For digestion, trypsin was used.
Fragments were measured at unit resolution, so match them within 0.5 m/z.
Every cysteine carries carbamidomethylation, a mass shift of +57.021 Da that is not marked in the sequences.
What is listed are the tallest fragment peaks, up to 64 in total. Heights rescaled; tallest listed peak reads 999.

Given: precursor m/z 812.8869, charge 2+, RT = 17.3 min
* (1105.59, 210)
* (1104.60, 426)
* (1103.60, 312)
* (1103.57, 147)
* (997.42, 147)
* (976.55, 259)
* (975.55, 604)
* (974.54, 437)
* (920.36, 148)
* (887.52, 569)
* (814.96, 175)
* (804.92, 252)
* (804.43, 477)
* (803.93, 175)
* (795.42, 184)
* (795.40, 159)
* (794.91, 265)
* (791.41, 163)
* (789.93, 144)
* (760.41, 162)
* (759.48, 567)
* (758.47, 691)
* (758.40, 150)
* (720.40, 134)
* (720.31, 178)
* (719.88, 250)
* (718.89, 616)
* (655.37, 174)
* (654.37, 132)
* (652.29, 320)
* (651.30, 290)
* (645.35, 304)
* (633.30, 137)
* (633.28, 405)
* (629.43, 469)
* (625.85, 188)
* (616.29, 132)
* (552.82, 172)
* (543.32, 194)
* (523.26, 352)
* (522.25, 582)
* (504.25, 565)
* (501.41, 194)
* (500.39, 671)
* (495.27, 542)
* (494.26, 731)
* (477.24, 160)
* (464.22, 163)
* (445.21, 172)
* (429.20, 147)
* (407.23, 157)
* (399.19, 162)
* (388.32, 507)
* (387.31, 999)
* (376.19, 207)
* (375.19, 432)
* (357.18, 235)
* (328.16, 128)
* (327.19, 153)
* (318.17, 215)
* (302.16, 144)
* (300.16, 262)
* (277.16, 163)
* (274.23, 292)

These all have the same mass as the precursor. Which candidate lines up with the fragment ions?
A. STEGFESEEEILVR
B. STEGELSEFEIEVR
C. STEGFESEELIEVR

A, which is STEGFESEEEILVR.

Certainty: 0.99
Fragment ions: y2 = 274.23 | b3-H2O = 300.16 | b3 = 318.17 | b4-H2O = 357.18 | b4 = 375.19 | y3 = 387.31 | a5 = 494.26 | y4 = 500.39 | y4 iso1 = 501.41 | b5-H2O = 504.25 | b5 = 522.25 | y10++ = 625.85 | y5 = 629.43 | b6-H2O = 633.28 | b6 = 651.30 | y11++ = 654.37 | y12++ = 718.89 | b7-H2O = 720.31 | y6 = 758.47 | precursor-H2O++ = 803.93 | y7 = 887.52 | y8 = 974.54 | y9 = 1103.60